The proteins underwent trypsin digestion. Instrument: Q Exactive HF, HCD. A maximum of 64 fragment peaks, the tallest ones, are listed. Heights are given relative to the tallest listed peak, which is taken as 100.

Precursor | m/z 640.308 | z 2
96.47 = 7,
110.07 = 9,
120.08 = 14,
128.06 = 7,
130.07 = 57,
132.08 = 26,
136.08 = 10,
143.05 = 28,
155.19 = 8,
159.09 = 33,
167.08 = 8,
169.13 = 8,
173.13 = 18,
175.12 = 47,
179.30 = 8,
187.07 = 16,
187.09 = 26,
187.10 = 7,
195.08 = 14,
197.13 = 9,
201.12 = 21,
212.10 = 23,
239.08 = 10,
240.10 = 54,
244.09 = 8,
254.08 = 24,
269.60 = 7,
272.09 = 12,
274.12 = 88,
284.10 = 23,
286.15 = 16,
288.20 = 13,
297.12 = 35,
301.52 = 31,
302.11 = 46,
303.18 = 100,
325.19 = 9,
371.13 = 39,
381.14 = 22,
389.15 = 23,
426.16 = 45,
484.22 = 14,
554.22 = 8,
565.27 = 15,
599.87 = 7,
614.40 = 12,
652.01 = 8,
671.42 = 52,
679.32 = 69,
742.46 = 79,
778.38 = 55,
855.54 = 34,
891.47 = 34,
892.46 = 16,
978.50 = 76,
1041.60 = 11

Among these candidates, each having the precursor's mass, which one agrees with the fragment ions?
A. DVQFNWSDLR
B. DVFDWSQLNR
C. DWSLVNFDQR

Answer: C (DWSLVNFDQR).

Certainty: near certain
Labelled peaks: 303.18 -> y2, 274.12 -> a2, 978.50 -> y8, 679.32 -> y5, 778.38 -> y6, 175.12 -> y1, 302.11 -> b2, 371.13 -> b3-18, 891.47 -> y7, 159.09 -> imm W, 284.10 -> b2-18, 389.15 -> b3, 201.12 -> internal SL, 173.13 -> internal SL-28, 286.15 -> y2-17, 565.27 -> y4, 120.08 -> imm F, 484.22 -> b4-18, 244.09 -> internal DQ